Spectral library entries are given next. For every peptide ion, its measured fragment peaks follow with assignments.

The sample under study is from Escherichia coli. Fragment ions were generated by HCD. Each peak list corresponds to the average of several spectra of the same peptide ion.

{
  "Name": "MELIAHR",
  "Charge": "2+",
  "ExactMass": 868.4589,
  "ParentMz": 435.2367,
  "data": [[70.066, 21], [72.081, 17], [84.045, 4, "E-H2O immonium"], [84.081, 3], [86.097, 100, "L/I immonium"], [102.055, 3, "E immonium"], [104.053, 16, "M immonium"], [110.072, 9, "H immonium"], [120.081, 6], [129.102, 7], [131.118, 10], [133.043, 4], [136.076, 12], [141.102, 3], [147.113, 8], [158.092, 3, "y1-NH3"], [169.097, 4], [175.119, 16, "y1"], [185.165, 5], [188.074, 6], [198.087, 5], [199.180, 3], [218.059, 4], [218.150, 8], [225.123, 4], [232.140, 3], [233.095, 13, "a2"], [240.098, 5], [242.150, 14], [261.090, 17, "b2"], [276.065, 4], [301.789, 5], [306.159, 4], [319.160, 6], [378.186, 4], [383.214, 10, "y3"], [401.214, 9], [496.299, 7, "y4"], [515.282, 8], [609.383, 5, "y5"]]
}
How sure: 99%